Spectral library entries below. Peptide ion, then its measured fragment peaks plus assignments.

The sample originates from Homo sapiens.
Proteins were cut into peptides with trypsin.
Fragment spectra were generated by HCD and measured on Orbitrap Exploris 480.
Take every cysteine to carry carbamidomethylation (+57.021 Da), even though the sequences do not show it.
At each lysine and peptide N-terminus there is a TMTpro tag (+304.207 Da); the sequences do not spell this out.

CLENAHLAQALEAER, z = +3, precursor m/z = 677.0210
110.071 [100] "Imm-H", 120.081 [4], 136.062 [3],
136.076 [5], 152.057 [4], 158.093 [6] "y1-NH3",
167.082 [6], 173.150 [3], 175.119 [27] "y1",
200.103 [3] "internal-AQ", 209.104 [3] "internal-AH", 223.156 [4] "internal-HL-CO",
230.170 [24], 243.134 [3] "internal-LE", 244.094 [3] "internal-EN",
251.151 [4] "internal-HL", 271.140 [5] "internal-AQA", 288.203 [23],
301.115 [3], 305.215 [16] "whole tag", 323.225 [3],
354.191 [3], 375.199 [8] "y3", 388.288 [5],
390.304 [4], 418.299 [18], 446.730 [5],
450.317 [7], 451.321 [49], 465.246 [13] "b1",
477.263 [20], 492.750 [4], 501.262 [10],
504.243 [3] "y4", 515.260 [10] "b6^2+", 522.357 [3],
548.338 [7], 564.404 [7], 571.803 [4] "b7^2+",
576.332 [15], 578.330 [10] "b2", 598.389 [5],
606.371 [5], 617.327 [4] "y5", 634.374 [4],
659.406 [3], 663.364 [3], 669.428 [7],
688.364 [8] "y6", 707.372 [15] "b3", 717.391 [3],
793.422 [3] "a4", 799.396 [4] "y7-NH3", 816.423 [8] "y7",
819.440 [4], 821.415 [22] "b4", 825.517 [4],
864.459 [7] "a5", 887.459 [32] "y8", 892.453 [32] "b5",
1000.544 [20] "y9", 1056.550 [2], 1137.602 [8] "y10",
1322.680 [3] "y12"
Estimated probability: 99%